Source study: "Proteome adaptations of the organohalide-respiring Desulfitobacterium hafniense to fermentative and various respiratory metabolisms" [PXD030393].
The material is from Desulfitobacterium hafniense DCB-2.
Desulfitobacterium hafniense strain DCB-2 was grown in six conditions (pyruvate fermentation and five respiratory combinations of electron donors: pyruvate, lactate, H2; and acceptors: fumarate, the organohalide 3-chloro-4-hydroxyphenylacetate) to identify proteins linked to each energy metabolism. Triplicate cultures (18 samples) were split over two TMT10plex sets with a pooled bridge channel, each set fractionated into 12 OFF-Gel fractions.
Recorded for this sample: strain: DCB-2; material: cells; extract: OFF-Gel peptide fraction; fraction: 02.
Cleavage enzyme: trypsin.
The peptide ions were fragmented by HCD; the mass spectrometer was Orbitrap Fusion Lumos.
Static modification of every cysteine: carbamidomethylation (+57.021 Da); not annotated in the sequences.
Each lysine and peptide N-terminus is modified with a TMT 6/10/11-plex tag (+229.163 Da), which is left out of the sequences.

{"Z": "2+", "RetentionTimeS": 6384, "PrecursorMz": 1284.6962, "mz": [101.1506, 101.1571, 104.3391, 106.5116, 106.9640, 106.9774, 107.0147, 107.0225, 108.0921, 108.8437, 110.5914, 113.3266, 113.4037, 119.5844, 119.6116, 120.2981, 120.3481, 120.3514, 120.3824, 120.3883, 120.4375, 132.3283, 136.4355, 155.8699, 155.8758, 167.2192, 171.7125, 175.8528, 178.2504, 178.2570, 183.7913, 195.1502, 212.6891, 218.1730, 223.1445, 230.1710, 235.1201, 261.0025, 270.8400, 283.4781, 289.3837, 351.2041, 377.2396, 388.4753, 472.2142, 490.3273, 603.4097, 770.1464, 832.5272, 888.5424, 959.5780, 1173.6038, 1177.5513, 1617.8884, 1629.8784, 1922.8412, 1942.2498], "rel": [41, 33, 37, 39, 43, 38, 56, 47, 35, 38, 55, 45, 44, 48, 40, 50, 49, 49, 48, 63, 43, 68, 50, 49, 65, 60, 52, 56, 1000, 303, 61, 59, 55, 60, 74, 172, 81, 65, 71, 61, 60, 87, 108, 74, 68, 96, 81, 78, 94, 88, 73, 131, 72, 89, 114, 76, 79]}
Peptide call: FILLDGAPHTADYATFETK
Reliability: 90%
Mods: only the fixed ones
Mass error: +3.9 ppm
Explained intensity: 13%
Bond coverage: 5 of 18
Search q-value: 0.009
Organism: Desulfitobacterium hafniense
Residues whose order the peaks leave open: L4-G6, P8-K19
Peak assignments: 230.17 cleaved tag, 377.24 b1+, 490.33 b2+, 603.41 b3+, 888.54 b6+, 959.58 b7+